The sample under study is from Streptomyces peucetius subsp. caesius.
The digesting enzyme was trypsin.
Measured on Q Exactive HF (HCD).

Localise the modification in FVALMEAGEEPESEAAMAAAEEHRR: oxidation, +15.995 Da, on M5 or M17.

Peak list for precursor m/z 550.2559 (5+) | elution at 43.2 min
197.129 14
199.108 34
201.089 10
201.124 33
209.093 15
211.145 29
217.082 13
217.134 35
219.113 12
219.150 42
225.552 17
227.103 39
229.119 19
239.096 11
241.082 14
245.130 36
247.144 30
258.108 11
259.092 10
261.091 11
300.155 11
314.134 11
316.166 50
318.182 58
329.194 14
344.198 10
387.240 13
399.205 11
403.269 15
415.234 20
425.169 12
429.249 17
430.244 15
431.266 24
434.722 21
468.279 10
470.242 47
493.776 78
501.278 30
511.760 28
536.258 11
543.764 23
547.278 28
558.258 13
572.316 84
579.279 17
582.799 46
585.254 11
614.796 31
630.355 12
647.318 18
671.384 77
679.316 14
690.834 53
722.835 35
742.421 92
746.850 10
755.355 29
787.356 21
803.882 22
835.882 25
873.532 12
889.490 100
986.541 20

Checked against y(11) 2+ at 614.796, y(13) 2+ at 722.835 and y(15) 2+ at 835.882: M17 fits, no fit for M5. Modification site M17, peptide FVALMEAGEEPESEAAM(+15.99)AAAEEHRR.

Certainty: 99%
Assigned peaks: y(3) (468.279), y(6) 2+ (399.205), y(7) 2+ (434.722), y(8) 2+ (470.242), y(9) 2+ (543.764), y(10) 2+ (579.279), y(11) 2+ (614.796), y(12) 2+ (679.316), y(13) 2+ (722.835), y(14) 2+ (787.356), y(15) 2+ (835.882), b(2) (247.144), b(3) (318.182), b(4) (431.266), y(9)-CH4SO 2+ (511.760), y(10)-CH4SO 2+ (547.278), y(11)-CH4SO 2+ (582.799), y(12)-CH4SO 2+ (647.318), y(13)-CH4SO 2+ (690.834), y(14)-CH4SO 2+ (755.355), y(15)-CH4SO 2+ (803.882), a(2) (219.150), a(4) (403.269), internal EAG (258.108), internal PES (314.134), internal ALM (316.166), internal PESEAA (585.254)